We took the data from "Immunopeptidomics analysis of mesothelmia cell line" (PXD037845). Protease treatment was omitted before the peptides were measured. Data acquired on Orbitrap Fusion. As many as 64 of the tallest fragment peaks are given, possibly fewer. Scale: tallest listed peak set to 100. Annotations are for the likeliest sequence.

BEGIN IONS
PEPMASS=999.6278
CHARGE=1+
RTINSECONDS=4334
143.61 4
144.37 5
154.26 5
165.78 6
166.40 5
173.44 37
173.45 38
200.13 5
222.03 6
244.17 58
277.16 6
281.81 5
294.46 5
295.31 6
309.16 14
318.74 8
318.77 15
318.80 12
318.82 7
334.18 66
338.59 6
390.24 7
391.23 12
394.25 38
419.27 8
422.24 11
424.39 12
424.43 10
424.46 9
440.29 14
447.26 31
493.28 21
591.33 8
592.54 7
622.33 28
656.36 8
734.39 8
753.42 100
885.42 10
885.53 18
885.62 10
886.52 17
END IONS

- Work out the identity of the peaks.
  y2+ 244.17; b3+ 334.18; int YLL 390.24; a4+ 419.27; y4+ 440.29; b4+ 447.26

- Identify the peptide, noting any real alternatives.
  AVYLLPVPK
P(correct): 95%

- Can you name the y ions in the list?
  y2 and y4.

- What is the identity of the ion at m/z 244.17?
  At m/z 244.17: y2+, corresponding to the last 2 residues (PK), charge 1+.

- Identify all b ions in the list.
  b3 and b4.

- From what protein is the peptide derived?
  Probable helicase with zinc finger domain (HELZ, P42694), residues 533 to 541.